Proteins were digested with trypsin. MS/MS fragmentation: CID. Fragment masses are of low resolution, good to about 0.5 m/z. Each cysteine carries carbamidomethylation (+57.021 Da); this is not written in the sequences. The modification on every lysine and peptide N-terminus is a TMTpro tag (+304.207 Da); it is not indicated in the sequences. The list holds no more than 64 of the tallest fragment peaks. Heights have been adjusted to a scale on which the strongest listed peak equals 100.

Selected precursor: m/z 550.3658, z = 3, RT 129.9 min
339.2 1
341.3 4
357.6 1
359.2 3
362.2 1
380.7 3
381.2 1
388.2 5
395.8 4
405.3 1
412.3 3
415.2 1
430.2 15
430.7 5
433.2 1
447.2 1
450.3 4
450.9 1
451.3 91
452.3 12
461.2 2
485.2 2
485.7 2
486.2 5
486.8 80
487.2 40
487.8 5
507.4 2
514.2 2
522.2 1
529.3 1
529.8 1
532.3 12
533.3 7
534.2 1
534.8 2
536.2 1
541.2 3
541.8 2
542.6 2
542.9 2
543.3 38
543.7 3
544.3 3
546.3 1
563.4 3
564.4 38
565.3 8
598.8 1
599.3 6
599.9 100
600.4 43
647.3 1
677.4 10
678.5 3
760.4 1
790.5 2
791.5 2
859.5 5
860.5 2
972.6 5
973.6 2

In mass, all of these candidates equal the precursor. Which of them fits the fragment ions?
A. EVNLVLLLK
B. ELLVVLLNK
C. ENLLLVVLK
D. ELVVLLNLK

Final answer: A, EVNLVLLLK.

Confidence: 0.99
Assigned peaks:
451.3: y1
564.4: y2
677.4: y3
790.5: y4
395.8: y4++
380.7: b4++
859.5: b5
430.2: b5++
972.6: b6
486.8: b6++
543.3: b7++
599.9: b8++
452.3: y1 M+1
565.3: y2 M+1
678.5: y3 M+1
791.5: y4 M+1
860.5: b5 M+1
973.6: b6 M+1